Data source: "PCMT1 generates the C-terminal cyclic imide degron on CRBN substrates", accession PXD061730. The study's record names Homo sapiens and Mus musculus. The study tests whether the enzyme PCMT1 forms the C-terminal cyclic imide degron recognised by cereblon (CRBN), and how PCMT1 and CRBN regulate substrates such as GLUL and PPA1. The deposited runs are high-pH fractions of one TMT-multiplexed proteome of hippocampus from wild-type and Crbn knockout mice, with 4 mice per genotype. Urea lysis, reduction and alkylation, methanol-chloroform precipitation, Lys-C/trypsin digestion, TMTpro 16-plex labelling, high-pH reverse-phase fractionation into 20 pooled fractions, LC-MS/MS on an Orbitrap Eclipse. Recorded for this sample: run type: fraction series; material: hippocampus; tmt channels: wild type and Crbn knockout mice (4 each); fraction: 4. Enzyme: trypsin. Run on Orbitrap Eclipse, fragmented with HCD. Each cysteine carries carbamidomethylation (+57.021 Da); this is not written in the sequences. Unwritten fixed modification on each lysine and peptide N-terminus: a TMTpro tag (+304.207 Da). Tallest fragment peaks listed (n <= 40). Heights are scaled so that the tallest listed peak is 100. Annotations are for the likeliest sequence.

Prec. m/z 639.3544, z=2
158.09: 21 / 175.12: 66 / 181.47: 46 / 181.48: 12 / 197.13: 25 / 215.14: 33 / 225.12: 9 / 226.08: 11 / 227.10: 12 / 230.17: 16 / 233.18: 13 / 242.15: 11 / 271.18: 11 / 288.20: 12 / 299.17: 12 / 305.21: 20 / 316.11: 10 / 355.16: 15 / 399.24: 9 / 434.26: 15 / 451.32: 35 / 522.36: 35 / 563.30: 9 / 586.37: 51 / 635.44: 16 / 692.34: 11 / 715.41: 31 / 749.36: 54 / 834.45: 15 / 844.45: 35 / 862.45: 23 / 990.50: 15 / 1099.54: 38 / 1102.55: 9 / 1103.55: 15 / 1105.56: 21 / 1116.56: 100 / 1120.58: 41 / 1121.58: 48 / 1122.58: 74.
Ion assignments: [(175.12, "y1"), (288.20, "y2"), (586.37, "y5"), (715.41, "y6"), (844.45, "y7"), (434.26, "b1"), (563.30, "b2"), (692.34, "b3"), (749.36, "b4"), (862.45, "b5"), (990.50, "b6"), (158.09, "y1-NH3"), (271.18, "y2-NH3"), (399.24, "y3-NH3"), (834.45, "a5"), (299.17, "int. GLQ"), (316.11, "int. EEG"), (305.21, "cleaved tag")]
ID: EEEGLQLR
Est. probability: 0.50
Next best: EEEGIQLR [0.50]
Neutral mass: 1276.694 Da